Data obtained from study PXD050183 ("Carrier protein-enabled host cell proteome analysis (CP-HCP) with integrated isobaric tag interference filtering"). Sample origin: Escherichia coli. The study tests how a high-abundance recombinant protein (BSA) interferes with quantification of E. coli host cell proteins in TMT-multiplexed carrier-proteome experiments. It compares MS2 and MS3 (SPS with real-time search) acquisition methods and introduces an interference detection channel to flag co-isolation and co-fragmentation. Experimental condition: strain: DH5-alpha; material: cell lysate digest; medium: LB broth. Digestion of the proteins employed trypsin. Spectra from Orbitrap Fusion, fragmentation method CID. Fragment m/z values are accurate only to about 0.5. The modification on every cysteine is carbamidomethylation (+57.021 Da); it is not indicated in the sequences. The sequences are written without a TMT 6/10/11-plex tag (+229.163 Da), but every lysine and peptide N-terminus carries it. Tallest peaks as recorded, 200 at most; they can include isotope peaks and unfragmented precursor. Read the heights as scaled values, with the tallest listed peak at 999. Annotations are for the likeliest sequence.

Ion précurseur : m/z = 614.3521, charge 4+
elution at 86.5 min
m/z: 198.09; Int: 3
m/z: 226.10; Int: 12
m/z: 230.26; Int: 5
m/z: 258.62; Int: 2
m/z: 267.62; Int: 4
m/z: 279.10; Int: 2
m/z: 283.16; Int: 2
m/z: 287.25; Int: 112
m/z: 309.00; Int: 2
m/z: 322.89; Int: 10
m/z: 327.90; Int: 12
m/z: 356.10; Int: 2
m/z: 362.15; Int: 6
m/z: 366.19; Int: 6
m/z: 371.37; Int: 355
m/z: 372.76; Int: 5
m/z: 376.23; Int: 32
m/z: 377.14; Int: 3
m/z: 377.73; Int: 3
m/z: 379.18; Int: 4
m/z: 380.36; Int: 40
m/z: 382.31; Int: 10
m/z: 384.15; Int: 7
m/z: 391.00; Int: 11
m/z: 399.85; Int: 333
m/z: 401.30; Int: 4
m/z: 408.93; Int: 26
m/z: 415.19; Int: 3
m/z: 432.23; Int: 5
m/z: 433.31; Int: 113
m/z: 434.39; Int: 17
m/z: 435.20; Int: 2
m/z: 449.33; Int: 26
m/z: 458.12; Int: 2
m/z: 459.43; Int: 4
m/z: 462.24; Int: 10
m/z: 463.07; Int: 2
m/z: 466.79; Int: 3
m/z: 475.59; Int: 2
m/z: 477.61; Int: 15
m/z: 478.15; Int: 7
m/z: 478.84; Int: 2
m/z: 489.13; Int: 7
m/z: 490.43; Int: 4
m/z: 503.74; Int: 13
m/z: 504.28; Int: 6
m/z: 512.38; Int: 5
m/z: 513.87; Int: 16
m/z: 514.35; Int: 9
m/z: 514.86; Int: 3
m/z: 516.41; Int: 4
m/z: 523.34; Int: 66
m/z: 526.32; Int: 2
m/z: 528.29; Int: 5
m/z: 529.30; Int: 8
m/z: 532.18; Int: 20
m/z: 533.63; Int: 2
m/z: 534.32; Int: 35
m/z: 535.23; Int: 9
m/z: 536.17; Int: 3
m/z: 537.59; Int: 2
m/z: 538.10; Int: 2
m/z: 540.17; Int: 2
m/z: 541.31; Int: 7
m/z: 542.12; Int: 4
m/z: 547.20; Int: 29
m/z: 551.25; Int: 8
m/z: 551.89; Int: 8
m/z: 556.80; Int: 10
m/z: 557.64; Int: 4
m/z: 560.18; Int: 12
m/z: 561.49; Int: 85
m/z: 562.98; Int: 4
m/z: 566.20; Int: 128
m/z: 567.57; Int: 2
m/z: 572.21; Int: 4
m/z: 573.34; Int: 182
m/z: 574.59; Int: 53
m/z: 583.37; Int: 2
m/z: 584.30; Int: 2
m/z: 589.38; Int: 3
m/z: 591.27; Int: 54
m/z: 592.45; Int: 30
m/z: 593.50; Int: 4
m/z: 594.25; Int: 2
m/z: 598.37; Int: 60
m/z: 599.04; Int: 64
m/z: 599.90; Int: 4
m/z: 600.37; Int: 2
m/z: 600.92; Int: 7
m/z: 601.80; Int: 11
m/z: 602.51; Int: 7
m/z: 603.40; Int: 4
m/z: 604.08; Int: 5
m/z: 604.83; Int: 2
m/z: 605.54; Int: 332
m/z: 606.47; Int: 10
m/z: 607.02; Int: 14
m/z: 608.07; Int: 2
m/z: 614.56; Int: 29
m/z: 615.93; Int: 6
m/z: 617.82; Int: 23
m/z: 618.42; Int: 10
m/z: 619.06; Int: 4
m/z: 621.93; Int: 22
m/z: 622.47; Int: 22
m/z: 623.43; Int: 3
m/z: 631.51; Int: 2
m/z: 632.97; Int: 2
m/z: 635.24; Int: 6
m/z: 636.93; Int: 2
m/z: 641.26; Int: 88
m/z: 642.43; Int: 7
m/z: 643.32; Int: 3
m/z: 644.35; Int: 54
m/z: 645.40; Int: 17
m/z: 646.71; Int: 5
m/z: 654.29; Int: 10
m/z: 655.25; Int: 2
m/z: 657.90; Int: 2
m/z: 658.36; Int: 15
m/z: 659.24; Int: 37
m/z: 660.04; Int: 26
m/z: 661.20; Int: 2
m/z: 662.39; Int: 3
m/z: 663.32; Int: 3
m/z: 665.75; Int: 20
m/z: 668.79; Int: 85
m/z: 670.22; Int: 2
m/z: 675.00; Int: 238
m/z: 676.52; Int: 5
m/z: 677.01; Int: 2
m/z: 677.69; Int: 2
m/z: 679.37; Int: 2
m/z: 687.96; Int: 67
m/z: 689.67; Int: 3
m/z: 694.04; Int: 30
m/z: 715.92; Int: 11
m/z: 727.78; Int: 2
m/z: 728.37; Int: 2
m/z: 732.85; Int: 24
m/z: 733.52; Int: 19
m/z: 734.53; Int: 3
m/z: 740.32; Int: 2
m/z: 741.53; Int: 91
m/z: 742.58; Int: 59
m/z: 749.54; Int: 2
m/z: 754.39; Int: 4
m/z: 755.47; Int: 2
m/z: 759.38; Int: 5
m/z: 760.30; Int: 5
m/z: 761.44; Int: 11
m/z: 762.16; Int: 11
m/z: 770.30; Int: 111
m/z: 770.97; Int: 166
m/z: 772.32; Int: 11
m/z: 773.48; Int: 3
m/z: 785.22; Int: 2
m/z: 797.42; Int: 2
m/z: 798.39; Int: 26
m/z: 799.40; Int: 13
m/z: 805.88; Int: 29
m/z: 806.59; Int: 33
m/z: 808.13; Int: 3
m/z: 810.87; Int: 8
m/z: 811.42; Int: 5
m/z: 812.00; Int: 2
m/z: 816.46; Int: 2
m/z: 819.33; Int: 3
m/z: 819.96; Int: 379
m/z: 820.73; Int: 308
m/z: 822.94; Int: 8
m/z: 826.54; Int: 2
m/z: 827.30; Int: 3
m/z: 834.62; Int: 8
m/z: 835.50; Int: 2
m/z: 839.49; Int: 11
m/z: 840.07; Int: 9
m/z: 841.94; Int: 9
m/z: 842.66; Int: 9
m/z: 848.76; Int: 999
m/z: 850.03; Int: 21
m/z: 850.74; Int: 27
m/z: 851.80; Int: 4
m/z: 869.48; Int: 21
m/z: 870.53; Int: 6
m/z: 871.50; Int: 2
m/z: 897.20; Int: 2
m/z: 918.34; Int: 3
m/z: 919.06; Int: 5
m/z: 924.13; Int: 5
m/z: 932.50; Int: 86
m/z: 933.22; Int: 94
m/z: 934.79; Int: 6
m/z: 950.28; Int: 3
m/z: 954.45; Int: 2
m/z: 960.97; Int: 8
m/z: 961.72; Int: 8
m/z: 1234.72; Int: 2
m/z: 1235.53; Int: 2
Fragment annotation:
- 376.23: y1 +K
- 433.31: y2 +G
- 534.32: y3 +T
- 591.27: y4 +G
- 380.36: y6 2+ +PA
- 408.93: y7 2+ +G
- 850.74: y15 2+
- 605.54: y16 3+ +L
- 641.26: b4
- 869.48: b6 +LD
- 561.49: b8 2+ +HD
- 617.82: b9 2+ +I
- 668.79: b10 2+ +T
- 770.30: b12 2+ +FG
- 819.96: b13 2+ +V
- 848.76: b14 2+ +G
- 932.50: b16 2+ +PA
- 573.34: y4-H2O
- 644.35: y5-H2O
- 798.39: y7-H2O
- 732.85: b11-H2O 2+
- 741.53: y6-H2O or b11 2+
- 377.14: y1 isotope
- 434.39: y2 isotope
- 535.23: y3 isotope
- 642.43: b4 isotope
- 645.40: y5-H2O isotope
- 799.40: y7-H2O isotope
- 870.53: b6 isotope
Suggested sequence: IANILDHDITFGVGPAGTGK (99%)
Theoretical neutral mass: 2453.3684 Da
Precursor error: +4.4 ppm
Share of listed intensity explained: 48%
Bonds covered: 13 of 19
Protein: PhoH-like protein (ybeZ, P0A9K5)
Location: 129-148
Species: Escherichia coli
Measured neutral mass: 2453.379 Da
Termini: one end was not made by the enzyme